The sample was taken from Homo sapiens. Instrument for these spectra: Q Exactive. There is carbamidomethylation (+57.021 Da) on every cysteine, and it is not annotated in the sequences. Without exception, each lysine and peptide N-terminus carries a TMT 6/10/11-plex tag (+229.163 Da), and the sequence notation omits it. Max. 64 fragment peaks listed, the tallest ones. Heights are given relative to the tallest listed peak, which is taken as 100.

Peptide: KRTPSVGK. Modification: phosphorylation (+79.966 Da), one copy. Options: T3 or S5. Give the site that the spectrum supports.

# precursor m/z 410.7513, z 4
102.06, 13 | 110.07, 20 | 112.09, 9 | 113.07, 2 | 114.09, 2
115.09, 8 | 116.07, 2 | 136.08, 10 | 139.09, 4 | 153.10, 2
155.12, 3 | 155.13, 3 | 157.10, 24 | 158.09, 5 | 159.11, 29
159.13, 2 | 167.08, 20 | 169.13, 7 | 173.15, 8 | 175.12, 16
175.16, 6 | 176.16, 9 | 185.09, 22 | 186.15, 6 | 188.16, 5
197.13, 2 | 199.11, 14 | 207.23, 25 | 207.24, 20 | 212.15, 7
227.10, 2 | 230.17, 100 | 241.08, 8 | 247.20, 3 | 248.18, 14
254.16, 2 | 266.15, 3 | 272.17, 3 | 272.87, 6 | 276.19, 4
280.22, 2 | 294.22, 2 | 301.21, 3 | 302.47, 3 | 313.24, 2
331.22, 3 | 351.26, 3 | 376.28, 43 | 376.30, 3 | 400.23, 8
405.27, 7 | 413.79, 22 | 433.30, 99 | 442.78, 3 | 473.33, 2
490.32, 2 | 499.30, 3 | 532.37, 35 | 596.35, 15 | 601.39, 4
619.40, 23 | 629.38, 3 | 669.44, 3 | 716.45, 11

The site is T3: KRT[+79.9663]PSVGK. With the modification on T3 there is a fit to y4 at 619.40 and y5 at 716.45; with it on S5 there is not.

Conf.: firm
Peak annotations: 230.17 intact tag, 433.30 y2, 376.28 y1, 532.37 y3, 619.40 y4, 413.79 b3-H3PO4++, 716.45 y5, 112.09 immonium R-NH3, 601.39 y4-H2O, 294.22 b1++